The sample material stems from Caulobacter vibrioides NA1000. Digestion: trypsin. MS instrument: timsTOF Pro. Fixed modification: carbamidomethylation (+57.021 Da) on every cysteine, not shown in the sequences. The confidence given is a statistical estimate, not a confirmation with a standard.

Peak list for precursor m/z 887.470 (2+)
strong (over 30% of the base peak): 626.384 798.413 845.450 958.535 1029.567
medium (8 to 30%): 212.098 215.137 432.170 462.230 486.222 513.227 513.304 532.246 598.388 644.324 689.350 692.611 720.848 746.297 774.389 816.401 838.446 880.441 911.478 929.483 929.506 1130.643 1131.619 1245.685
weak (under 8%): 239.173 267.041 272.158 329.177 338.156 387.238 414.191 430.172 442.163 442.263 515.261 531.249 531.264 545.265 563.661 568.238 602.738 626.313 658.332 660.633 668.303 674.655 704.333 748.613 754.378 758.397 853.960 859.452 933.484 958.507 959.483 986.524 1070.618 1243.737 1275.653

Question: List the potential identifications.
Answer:
#1 SGTADVLTALGVNIDATR: 0.99

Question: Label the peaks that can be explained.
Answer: {"845.450": "y8", "798.413": "b9-H2O", "958.535": "y9", "1029.567": "y10", "689.350": "y6", "644.324": "b7", "929.483": "b10", "816.401": "b9", "432.170": "b5", "215.137": "LT internal", "513.227": "b6-H2O", "462.230": "y4", "911.478": "b10-H2O", "986.524": "b11", "626.313": "b7-H2O", "531.249": "b6"}